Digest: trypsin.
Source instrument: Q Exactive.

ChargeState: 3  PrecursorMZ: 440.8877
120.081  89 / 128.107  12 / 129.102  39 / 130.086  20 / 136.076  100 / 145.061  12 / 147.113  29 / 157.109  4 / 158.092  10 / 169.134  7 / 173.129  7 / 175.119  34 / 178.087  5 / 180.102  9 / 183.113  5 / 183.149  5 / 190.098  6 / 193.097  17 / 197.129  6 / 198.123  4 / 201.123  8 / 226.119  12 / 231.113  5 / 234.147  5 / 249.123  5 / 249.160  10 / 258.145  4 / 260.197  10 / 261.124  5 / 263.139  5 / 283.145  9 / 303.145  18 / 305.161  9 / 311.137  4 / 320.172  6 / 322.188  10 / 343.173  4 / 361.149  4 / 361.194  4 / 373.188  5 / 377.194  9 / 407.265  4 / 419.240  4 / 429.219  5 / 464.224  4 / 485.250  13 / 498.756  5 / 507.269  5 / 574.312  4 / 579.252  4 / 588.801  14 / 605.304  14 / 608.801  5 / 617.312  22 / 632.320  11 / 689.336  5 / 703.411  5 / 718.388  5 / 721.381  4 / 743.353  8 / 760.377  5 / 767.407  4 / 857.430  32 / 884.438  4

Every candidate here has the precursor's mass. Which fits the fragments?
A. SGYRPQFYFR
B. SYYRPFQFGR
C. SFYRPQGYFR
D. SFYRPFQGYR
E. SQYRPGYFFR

A.

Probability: 99%
Annotated peaks: y1 175.119 | y2 322.188 | y3 485.250 | y4 632.320 | y5 760.377 | y6 857.430 | y6^2 429.219 | y7^2 507.269 | y8^2 588.801 | y9^2 617.312 | b2 145.061 | b4 464.224 | b6 689.336 | y1-H2O 157.109 | y1-NH3 158.092 | y2-NH3 305.161 | y5-NH3 743.353 | y7-NH3^2 498.756 | y9-NH3^2 608.801 | internal PQ-CO 198.123 | internal PQ 226.119 | internal FY-CO 283.145 | internal FY 311.137 | internal YR 320.172 | internal PQF 373.188 | internal GYR 377.194 | immonium F 120.081 | immonium Y 136.076